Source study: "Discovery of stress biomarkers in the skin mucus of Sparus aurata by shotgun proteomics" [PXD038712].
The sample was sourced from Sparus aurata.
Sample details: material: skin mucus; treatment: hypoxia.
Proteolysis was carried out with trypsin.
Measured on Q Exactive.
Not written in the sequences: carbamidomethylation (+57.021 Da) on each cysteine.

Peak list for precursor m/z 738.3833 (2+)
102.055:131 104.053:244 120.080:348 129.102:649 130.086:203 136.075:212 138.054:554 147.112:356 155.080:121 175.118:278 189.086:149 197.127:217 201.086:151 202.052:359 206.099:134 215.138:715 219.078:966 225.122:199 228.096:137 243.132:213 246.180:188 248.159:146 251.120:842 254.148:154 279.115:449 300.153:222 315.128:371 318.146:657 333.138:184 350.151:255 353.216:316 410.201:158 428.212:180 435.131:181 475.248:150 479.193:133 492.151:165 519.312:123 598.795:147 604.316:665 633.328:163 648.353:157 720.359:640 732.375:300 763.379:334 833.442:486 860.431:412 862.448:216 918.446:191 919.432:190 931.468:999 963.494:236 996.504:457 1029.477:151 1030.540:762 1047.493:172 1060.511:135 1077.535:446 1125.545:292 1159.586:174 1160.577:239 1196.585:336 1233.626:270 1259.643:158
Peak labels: 147.112: y1 +K | 248.159: y2 +T | 519.312: y5 +GTI | 648.353: y6 +E | 763.379: y7 +D | 862.448: y8 +V | 963.494: y9 +T | 1077.535: y10 +N | 1233.626: y12 +GV | 243.132: b2 +EI | 300.153: b3 +G | 129.102: y1-H2O | 130.086: y1-NH3 | 1060.511: y10-NH3 | 1159.586: y11-NH3 | 225.122: b2-H2O | 102.055: a1 | 215.138: a2
Proposed peptide: EIGVNTVDEGTITK (confident, 99%)
PTMs: none
Calculated monoisotopic mass: 1474.7515 Da
Mass error: +0.4 ppm
Matched intensity: 25%
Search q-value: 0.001
Protein's organism: Sparus aurata
Residues the ladder does not order: E1-I2, G10-I12